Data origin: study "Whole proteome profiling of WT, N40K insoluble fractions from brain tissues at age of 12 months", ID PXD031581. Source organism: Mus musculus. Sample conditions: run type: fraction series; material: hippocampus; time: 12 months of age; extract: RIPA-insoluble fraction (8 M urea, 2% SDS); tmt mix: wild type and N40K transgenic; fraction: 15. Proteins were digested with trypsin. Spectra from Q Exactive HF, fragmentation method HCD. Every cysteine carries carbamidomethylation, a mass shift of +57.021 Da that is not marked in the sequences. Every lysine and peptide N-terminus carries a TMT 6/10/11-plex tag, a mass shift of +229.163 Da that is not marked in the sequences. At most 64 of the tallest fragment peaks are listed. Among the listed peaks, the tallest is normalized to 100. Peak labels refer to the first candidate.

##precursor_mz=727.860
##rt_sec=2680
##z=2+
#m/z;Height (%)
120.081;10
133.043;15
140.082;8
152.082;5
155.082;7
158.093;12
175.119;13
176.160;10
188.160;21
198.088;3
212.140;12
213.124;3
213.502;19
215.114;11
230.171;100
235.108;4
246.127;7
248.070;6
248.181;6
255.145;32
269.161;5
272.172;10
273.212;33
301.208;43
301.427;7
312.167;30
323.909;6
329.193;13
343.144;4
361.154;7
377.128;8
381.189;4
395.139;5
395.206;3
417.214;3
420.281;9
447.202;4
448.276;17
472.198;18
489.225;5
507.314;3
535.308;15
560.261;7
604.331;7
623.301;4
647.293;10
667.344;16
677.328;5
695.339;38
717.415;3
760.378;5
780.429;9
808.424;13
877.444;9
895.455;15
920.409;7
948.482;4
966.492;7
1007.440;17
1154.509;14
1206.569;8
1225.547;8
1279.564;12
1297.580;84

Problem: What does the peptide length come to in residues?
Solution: Peptide length = 11 residues.

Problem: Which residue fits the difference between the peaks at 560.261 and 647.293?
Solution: Gap: 87.032 | Match: serine (S) | Residue mass: 87.032

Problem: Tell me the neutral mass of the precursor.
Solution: In daltons, 1453.705, from (m/z − 1.00728) × 2.

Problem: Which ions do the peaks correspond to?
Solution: y1 at 175.119 | y2 at 272.172 | y3 at 329.193 | y4 at 489.225 | y5 at 560.261 | y6 at 647.293 | y7 at 760.378 | y8 at 920.409 | y9 at 1007.440 | y10 at 1154.509 | b1 at 301.208 | b2 at 448.276 | b3 at 535.308 | b4 at 695.339 | b5 at 808.424 | b6 at 895.455 | b7 at 966.492 | y1-NH3 at 158.093 | y2-NH3 at 255.145 | y3-NH3 at 312.167 | y4-NH3 at 472.198 | b4-H2O at 677.328 | b6-H2O at 877.444 | b7-H2O at 948.482 | a1 at 273.212 | a2 at 420.281 | a3 at 507.314 | a4 at 667.344 | a5 at 780.429 | internal GP at 155.082 | internal FS at 235.108 | internal SC at 248.070 | internal SCI-H2O at 343.144 | internal SCI at 361.154 | internal FSC-H2O at 377.128 | internal FSC at 395.139 | imm F at 120.081 | imm C(cam) at 133.043 | whole tag at 230.171

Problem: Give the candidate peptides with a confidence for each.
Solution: AFSCISACGPR
How sure: 0.99

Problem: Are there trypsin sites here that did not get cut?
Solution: Missed sites: 0.

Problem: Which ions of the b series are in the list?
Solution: b1, b2, b3, b4, b5, b6 and b7.

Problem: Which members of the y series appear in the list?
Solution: y1, y2, y3, y4, y5, y6, y7, y8, y9 and y10.

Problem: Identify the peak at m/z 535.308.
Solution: Ion: b3. m/z: 535.308. Corresponds to the first 3 residues (AFS), charge 1+.